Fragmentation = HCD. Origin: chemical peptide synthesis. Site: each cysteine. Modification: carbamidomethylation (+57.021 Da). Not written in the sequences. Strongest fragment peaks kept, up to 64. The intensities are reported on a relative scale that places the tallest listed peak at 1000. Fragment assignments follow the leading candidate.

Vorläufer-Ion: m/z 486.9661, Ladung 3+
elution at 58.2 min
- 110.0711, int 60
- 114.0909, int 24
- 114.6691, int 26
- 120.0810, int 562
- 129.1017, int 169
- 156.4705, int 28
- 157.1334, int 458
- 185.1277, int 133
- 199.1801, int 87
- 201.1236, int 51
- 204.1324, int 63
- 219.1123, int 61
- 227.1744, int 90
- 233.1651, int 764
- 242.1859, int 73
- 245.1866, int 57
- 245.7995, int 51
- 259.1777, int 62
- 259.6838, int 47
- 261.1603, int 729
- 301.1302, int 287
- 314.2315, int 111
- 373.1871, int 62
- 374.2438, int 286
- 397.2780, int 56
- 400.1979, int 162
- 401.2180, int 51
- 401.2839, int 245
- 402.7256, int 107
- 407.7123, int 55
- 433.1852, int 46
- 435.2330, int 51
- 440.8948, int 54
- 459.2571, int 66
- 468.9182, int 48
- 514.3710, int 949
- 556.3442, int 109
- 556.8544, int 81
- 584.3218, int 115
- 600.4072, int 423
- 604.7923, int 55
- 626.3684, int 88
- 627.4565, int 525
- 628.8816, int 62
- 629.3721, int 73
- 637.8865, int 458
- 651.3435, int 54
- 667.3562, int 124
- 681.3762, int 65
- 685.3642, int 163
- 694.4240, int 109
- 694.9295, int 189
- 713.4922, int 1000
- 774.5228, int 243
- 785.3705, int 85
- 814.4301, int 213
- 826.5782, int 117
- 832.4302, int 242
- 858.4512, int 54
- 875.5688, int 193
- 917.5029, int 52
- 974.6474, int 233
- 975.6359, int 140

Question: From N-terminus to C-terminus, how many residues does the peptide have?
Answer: Number of residues: 12.

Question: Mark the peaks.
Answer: 245.1866 is y2+ | 401.2839 is y3+ | 514.3710 is y4+ | 627.4565 is y5+ | 314.2315 is y5++ | 774.5228 is y6+ | 875.5688 is y7+ | 974.6474 is y8+ | 556.3442 is y9++ | 637.8865 is y10++ | 694.4240 is y11++ | 185.1277 is b2+ | 584.3218 is b5+ | 685.3642 is b6+ | 832.4302 is b7+ | 114.0909 is y1-H2O+ | 227.1744 is y2-H2O+ | 628.8816 is y10-H2O++ | 629.3721 is y10-NH3++ | 667.3562 is b6-H2O+ | 814.4301 is b7-H2O+ | 407.7123 is b7-H2O++ | 157.1334 is a2+ | 201.1236 is int(VT) | 233.1651 is int(FL-CO) | 261.1603 is int(FL) | 301.1302 is int(YH) | 374.2438 is int(FLL) | 400.1979 is int(YHV) | 110.0711 is H immonium | 120.0810 is F immonium

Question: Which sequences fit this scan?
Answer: ALYHVTFLLRIL [high, 99%]

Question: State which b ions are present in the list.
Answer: b2, b5, b6 and b7.

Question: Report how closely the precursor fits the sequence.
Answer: The calculated m/z equals 486.9659; accordingly, the error equals +0.4 ppm.

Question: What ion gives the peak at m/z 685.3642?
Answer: m/z 685.3642 is identified as b6+, representing the first 6 residues (ALYHVT), charge 1+.